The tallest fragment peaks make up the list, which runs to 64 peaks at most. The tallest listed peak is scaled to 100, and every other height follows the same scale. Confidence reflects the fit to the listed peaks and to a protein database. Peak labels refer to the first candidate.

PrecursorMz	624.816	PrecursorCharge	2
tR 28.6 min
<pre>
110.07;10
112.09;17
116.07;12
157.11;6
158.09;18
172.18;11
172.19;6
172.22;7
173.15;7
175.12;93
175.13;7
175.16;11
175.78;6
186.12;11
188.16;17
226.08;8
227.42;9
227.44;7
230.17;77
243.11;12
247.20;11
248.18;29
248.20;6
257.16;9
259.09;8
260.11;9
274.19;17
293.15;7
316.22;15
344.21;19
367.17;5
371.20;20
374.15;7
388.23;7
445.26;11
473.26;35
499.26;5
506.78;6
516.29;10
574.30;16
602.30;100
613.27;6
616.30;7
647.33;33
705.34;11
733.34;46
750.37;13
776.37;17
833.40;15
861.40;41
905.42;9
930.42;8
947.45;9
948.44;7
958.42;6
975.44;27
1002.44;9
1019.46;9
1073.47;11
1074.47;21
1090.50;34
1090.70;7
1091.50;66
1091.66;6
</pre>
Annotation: y1 (175.12), y2 (274.19), y3 (388.23), y4 (516.29), y5 (647.33), y6 (776.37), y7 (905.42), b1 (344.21), b2 (473.26), b3 (602.30), b4 (733.34), b5 (861.40), b6 (975.44), y1-H2O (157.11), y1-NH3 (158.09), y2-NH3 (257.16), y3-NH3 (371.20), y4-NH3 (499.26), b6-NH3 (958.42), a1 (316.22), a2 (445.26), a3 (574.30), a4 (705.34), a5 (833.40), a6 (947.45), prec-NH3++ (616.30), int QN (243.11), int EE (259.09), int MQ (260.11), int MQN (374.15), imm R-NH3 (112.09), cleaved tag (230.17)
Leading candidate: [TMT6plex]-NEEMQNVR - 0.99
Matched intensity: 65%; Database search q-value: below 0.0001; Species: Homo sapiens; Observed mass: 1247.617 Da

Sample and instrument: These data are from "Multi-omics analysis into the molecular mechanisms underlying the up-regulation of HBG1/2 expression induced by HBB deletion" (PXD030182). The sample analysed here came from Homo sapiens. Recorded for this sample: strain: HUDEP2; material: cells; mixed conditions: wild type and HBB knockout. The protease here was trypsin. Fragmentation was carried out by HCD, with LTQ Orbitrap as the instrument.